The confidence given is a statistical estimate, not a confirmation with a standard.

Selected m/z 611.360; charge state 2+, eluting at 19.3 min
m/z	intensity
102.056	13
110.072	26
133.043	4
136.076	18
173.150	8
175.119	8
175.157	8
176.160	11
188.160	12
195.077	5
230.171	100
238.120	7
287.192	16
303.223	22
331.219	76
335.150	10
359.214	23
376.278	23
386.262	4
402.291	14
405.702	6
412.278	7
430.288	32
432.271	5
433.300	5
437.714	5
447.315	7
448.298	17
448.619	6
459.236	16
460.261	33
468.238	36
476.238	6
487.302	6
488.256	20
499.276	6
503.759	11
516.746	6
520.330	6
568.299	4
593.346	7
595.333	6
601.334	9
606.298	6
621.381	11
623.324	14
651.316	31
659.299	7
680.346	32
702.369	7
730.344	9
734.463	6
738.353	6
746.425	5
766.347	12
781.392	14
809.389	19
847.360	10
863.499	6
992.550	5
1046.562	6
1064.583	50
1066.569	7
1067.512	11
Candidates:
- [TMT6plex]-EEITSGK[TMT6plex]	confident, 99%
Modified residues: a TMT 6/10/11-plex tag on the N-terminus and a TMT 6/10/11-plex tag on K7; Formula: C47[13C]8H94N10[15N]2O18; Monoisotopic mass: 1220.7018 Da; Matched intensity: 35%; From protein: Myosin-2 (MYH2, Q9UKX2); Protein's organism: Homo sapiens; Precursor neutral mass: 1220.705 Da; Order taken from the database: none
Assignments: 376.278: y1, 433.300: y2, 520.330: y3, 621.381: y4, 734.463: y5, 863.499: y6, 359.214: b1, 488.256: b2, 601.334: b3, 331.219: a1, 460.261: a2, 102.056: Imm-E, 230.171: cleaved tag

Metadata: This sample is of Homo sapiens origin. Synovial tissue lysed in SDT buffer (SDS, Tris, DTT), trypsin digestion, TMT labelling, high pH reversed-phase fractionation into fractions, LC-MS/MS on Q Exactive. Experimental condition: run type: fraction series; material: synovial tissue; mixed groups: rheumatoid arthritis pools and osteoarthritis pools; extract: high pH reversed-phase peptide fraction. Proteolytic enzyme: trypsin. Spectra from Q Exactive, fragmentation method HCD.